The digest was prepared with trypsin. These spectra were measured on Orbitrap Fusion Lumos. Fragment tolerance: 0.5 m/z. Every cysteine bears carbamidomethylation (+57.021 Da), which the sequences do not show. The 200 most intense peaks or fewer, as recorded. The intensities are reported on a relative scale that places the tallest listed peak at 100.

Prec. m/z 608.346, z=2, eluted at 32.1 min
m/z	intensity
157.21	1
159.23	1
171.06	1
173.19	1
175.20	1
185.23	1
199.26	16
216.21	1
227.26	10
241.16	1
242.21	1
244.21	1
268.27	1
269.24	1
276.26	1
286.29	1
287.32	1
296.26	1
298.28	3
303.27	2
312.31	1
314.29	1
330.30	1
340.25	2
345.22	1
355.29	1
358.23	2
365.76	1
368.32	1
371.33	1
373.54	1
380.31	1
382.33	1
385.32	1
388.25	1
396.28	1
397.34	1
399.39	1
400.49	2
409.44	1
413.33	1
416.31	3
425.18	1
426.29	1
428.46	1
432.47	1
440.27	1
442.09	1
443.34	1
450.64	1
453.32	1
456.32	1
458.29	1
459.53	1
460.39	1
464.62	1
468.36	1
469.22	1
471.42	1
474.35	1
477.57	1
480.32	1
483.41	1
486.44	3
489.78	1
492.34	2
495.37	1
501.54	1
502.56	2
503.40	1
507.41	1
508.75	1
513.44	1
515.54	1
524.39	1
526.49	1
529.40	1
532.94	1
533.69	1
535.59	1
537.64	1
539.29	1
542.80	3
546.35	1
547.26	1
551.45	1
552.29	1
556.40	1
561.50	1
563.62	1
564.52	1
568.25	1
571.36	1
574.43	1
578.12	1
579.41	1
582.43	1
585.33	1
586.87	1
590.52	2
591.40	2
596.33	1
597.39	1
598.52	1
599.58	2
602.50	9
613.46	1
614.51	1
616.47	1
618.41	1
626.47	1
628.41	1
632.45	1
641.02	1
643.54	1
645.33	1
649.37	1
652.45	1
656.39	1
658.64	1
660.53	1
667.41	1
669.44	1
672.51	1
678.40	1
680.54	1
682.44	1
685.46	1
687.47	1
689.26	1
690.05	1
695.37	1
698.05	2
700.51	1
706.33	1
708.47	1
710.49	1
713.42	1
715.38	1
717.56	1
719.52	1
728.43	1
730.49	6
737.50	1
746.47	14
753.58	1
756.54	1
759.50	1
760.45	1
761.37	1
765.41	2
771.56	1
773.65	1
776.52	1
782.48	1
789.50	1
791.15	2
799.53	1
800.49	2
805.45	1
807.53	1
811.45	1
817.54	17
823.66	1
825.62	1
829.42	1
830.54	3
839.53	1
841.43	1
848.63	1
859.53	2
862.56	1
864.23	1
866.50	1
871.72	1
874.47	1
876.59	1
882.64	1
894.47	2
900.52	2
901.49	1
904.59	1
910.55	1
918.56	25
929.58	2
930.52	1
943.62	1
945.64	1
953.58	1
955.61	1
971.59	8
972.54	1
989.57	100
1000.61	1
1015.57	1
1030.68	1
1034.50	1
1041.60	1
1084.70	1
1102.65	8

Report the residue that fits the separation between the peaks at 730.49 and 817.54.
They sit 87.05 apart, and that matches serine (S) (residue mass 87.03).

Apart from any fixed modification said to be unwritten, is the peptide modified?
No modifications to list.

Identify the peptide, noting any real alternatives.
IIATSQWLQR (high)

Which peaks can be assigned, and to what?
- 199.26: a2
- 227.26: b2
- 298.28: b3
- 303.27: y2
- 416.31: y3
- 486.44: b5
- 542.80: y9-18^2+
- 599.58: precursor-18^2+
- 602.50: y4
- 730.49: y5
- 817.54: y6
- 918.56: y7
- 971.59: y8-18
- 972.54: y8-18 isotope
- 989.57: y8
- 1102.65: y9

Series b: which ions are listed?
b2, b3 and b5.

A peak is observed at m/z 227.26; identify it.
For m/z 227.26, the assignment is b2: the first 2 residues (II), charge 1+.